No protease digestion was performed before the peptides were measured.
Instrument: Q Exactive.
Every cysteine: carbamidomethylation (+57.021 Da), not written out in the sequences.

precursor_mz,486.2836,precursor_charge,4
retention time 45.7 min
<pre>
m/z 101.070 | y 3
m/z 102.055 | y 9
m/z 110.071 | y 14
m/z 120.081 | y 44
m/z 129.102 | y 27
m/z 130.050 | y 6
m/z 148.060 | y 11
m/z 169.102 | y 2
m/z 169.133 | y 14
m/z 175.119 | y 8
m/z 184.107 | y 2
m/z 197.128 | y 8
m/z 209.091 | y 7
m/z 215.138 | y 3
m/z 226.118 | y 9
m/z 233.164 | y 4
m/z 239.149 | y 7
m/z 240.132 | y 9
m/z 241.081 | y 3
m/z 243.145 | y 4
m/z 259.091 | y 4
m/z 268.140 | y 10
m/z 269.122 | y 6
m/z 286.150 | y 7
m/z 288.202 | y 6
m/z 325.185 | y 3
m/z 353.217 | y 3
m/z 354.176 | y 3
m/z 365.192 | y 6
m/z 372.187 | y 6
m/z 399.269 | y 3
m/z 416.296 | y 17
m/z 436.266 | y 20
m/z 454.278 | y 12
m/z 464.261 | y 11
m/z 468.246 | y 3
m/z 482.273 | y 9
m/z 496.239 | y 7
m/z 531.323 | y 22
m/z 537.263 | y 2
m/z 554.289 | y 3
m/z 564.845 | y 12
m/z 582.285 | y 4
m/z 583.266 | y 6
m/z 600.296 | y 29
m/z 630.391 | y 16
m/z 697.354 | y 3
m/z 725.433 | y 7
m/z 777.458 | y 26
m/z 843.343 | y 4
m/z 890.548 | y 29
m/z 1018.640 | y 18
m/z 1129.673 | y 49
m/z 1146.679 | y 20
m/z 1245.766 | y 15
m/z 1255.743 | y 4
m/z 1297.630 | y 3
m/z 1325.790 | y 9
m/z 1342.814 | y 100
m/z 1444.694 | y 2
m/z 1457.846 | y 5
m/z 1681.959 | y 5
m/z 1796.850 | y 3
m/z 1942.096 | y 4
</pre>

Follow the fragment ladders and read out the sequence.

The precursor, m/z 486.2836 with charge state 4+, has neutral mass 1941.105 Da.

Series: y; read from: C-terminus; start: water plus a proton (19.018):
y1 175.119: +156.101 = R
y2 288.202: +113.083 = L/I
y3 416.296: +128.094 = K
y4 531.323: +115.027 = D
y5 630.391: +99.068 = V
y6 777.458: +147.067 = F
y7 890.548: +113.090 = L/I
y8 1018.640: +128.092 = K
y10 1245.766: +227.126 = a gap that may be A + R, or L/I + N, or Q + V (this step gives no order)
y11 1342.814: +97.048 = P
y12 1457.846: +115.032 = D
Mass difference, last y ion to MH+: 484.27 = a gap (residues unknown)

b ladder, starting at 1.007 for a proton, read from the N-terminus:
b2 243.145: +242.138 = a gap that may be E + L/I, or K + N (this step gives no order)
b3 372.187: +129.042 = E
b5 600.296: +228.109 = a gap that may be D + L/I, or E + V, or M + P (this step gives no order)
b6 697.354: +97.058 = P

b 372.187 plus y 1457.846 differs from the neutral mass plus two protons by 113.09 = L/I

Result: [gap 242.138]ELDP[gap 227.126]KLFVDKLR, incomplete where a mass is shown. Read L as L or I.

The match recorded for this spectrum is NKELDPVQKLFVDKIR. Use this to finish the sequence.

242.138: NK, 242.138 by calculation
227.126: VQ, 227.127 by calculation
Whole peptide: calculated 1941.105 Da, measured 1941.105.

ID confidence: 99%
What each peak is: {"y11": 1342.814, "y9-17": 1129.673, "Imm-F": 120.081, "b5": 600.296, "y7": 890.548, "y6": 777.458, "y4": 531.323, "y8": 1018.640, "y3": 416.296, "y5": 630.391, "y10": 1245.766, "internal-PV-28": 169.133, "y9-18(2+)": 564.845, "Imm-E": 102.055, "b2-17": 226.118, "y11-17": 1325.790, "y1": 175.119, "internal-PV": 197.128, "y2": 288.202, "b5-17": 583.266, "b3": 372.187, "y12": 1457.846, "y14-18": 1681.959, "parent": 1942.096, "b2": 243.145, "b5-18": 582.285, "b6": 697.354, "internal-PVQ": 325.185, "b4-17": 468.246, "b3-18": 354.176, "y3-17": 399.269, "Imm-Q": 101.070}
Probable second peptide in the scan: ERPVFTNHFLVELHKDGEEE [z=5] - y1 148.060, b2 286.150, b4 482.273, y7 843.343, y11 1297.630, y12 1444.694, y15 1796.850